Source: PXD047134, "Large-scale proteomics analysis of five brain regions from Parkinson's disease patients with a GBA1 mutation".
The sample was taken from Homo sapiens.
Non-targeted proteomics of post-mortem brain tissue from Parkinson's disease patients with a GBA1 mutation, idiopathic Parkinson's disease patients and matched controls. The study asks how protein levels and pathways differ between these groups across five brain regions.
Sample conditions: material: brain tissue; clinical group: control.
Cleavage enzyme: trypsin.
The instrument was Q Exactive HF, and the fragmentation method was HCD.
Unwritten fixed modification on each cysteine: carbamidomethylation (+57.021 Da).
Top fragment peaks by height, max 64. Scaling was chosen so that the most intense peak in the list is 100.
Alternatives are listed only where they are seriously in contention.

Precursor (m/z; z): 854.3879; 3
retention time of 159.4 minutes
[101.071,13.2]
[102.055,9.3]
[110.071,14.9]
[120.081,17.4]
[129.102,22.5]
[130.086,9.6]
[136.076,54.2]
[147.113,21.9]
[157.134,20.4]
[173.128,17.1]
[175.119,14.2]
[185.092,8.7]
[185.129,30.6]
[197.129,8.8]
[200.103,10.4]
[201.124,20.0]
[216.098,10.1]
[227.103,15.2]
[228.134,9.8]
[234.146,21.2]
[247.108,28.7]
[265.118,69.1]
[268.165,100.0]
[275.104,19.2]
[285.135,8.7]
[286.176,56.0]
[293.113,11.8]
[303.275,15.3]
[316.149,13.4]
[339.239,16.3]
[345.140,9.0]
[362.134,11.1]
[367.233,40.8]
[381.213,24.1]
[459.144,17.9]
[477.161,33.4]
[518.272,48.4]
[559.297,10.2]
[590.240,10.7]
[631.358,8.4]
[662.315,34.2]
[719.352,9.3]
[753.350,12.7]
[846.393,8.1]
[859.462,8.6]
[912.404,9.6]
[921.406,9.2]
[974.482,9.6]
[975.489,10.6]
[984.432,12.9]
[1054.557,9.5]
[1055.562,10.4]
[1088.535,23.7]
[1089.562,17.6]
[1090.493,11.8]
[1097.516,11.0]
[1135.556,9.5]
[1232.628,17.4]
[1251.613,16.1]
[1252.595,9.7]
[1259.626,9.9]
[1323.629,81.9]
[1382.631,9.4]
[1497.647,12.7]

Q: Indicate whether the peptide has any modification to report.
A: No reportable modification.

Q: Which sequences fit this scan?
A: EYSDLLNTQDMYNDDLIHFSK (99%)

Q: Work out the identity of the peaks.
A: 101.071 (Imm-Q), 102.055 (a1), 110.071 (Imm-H), 120.081 (Imm-F), 129.102 (y1-18), 130.086 (y1-17), 136.076 (Imm-Y), 147.113 (y1), 234.146 (y2), 265.118 (a2), 275.104 (b2-18), 293.113 (b2), 316.149 (internal SDL), 345.140 (internal TQD), 362.134 (b3-18), 381.213 (y3), 477.161 (b4-18), 518.272 (y4), 590.240 (b5-18), 631.358 (y5), 859.462 (y7), 912.404 (y15-17^2), 974.482 (y8), 975.489 (y8+i), 1088.535 (y9), 1251.613 (y10), 1382.631 (y11), 1497.647 (y12)

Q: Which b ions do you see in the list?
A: b2.

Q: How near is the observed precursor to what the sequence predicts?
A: The error is -0.4 ppm, given a calculated m/z of 854.3882.

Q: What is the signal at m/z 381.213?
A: m/z 381.213 is y3: the last 3 residues (FSK), charge 1+.